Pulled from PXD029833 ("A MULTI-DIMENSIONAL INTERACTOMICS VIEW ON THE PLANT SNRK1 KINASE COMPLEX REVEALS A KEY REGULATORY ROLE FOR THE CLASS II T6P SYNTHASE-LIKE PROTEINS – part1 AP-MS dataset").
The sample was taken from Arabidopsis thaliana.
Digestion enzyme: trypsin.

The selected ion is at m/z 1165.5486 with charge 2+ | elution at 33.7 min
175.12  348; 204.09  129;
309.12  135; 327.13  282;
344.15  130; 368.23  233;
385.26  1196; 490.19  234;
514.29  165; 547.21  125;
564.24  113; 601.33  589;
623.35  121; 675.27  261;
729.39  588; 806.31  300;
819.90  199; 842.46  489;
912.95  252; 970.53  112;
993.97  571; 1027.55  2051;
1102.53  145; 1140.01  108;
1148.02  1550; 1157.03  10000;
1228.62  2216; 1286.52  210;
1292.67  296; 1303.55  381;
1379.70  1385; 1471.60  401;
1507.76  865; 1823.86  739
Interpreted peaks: 175.12 y1 +R, 385.26 y3 +PI, 514.29 y4 +E, 601.33 y5 +S, 729.39 y6 +Q, 842.46 y7 +L, 970.53 y8 +Q, 1027.55 y9 +G, 1292.67 y11 +QH, 1379.70 y12 +S, 1507.76 y13 +Q, 819.90 y14^2+ +M, 1823.86 y16 +GQ, 993.97 y17^2+ +Y, 344.15 b3 +QSQ, 564.24 b5 +YG, 1303.55 b11, 368.23 y3-NH3, 327.13 b3-NH3, 490.19 b4-NH3, 547.21 b5-NH3, 675.27 b6-NH3, 806.31 b7-NH3, 1286.52 b11-NH3, 1471.60 b13-NH3, 1157.03 precursor-NH3^2+
Match: QSQYGQMQSQHGQLQSEPIR, 0.99
PTMs: none
Theoretical neutral mass: 2329.0869 Da
Precursor mass error: -1.8 ppm
Share of listed intensity explained: 83%
Bond coverage: 15 of 19
Order not fixed by the main ion series: Q1-Q3, Q10-H11, P18-I19